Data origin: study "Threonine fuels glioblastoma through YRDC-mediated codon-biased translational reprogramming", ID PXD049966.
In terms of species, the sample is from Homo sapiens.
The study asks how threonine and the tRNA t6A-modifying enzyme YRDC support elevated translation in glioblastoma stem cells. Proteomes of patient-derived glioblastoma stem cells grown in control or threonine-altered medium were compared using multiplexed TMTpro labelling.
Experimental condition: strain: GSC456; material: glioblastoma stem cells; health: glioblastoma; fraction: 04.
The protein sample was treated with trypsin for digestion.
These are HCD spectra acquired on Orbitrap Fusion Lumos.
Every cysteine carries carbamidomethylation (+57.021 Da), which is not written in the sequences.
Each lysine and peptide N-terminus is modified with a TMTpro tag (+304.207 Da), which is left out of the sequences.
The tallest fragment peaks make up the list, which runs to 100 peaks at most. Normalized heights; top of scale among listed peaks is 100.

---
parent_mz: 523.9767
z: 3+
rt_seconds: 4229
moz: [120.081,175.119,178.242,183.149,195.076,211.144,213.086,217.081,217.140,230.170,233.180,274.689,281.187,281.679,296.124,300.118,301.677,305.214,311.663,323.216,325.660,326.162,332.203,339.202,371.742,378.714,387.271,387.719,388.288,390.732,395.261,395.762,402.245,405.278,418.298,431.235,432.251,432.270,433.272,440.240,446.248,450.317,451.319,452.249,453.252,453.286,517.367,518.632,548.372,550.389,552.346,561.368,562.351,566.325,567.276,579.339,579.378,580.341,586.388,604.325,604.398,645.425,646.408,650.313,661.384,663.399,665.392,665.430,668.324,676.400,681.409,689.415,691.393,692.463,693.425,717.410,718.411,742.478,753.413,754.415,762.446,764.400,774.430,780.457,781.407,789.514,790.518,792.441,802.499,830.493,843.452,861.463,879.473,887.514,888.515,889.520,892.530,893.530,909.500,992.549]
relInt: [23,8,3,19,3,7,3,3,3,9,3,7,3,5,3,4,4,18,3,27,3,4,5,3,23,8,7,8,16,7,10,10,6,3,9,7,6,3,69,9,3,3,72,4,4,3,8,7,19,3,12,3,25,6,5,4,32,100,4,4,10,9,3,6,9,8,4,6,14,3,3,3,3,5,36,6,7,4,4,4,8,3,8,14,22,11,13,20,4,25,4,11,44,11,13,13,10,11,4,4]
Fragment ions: 451.319: y1+, 579.378: y2+, 692.463: y3+, 789.514: y4+, 395.261: y4++, 452.249: b1+, 567.276: b2+, 668.324: b3+, 781.407: b4+, 561.368: y2-H2O+, 562.351: y2-NH3+, 281.679: y2-NH3++, 604.325: b3-CH4SO+, 650.313: b3-H2O+, 717.410: b4-CH4SO+, 753.413: a4+, 305.214: tag ion, 395.762: y4++ iso1
Suggested sequence: M[+15.9949]DTLPIQK (very strong)
Formula: C57[13C]14H122N12[15N]4O20S
Calculated mass: 1568.9093 Da
Precursor error: -0.7 ppm
Cleavages seen: 7 of 7
From protein: Metalloendopeptidase OMA1, mitochondrial (OMA1, Q96E52)
Position in protein: 501-508
Protein's organism: Homo sapiens
Stretches of unproven order: none